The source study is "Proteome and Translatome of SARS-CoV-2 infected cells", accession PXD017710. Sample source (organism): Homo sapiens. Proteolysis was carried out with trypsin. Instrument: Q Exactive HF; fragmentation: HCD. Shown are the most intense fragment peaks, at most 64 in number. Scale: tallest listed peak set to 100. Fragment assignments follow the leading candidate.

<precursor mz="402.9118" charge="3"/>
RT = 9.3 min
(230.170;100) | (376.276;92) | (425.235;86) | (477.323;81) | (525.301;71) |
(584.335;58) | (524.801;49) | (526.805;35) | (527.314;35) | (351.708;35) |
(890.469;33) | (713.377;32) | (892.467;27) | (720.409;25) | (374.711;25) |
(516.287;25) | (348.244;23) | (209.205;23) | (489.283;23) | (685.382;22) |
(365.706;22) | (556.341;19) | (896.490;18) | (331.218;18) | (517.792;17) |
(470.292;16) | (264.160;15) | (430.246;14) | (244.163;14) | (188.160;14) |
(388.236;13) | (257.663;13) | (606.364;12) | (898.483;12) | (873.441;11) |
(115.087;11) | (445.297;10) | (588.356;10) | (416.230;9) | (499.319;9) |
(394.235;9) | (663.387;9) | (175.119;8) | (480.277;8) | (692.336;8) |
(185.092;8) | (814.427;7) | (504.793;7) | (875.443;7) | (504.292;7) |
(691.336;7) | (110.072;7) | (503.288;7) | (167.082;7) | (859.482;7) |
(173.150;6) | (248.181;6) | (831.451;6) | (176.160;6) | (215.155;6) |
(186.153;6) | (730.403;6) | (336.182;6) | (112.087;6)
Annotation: 112.087 R-NH3 immonium | 230.170 tag ion | 244.163 b2++ | 264.160 b3-NH3++ | 331.218 b1+ | 365.706 b5++ | 376.276 y1+ | 416.230 b6++ | 430.246 y6-NH3++ | 470.292 b2-NH3+ | 477.323 y2+ | 527.314 b3-NH3+ | 584.335 b4-NH3+ | 588.356 y3-H2O+ | 606.364 y3+ | 663.387 y4+ | 713.377 b5-NH3+ | 720.409 y5+ | 730.403 b5+ | 814.427 b6-NH3+ | 831.451 b6+ | 859.482 y6-NH3+
Suggested sequence: [TMT6plex]-TRGGETK[TMT6plex] - confident
Modified residues: a TMT 6/10/11-plex tag on the N-terminus and a TMT 6/10/11-plex tag on K7; Molecular formula: C45[13C]8H93N13[15N]2O16; Theoretical neutral mass: 1205.7134 Da; Intensity explained: 44%; Order not shown by the fragments: none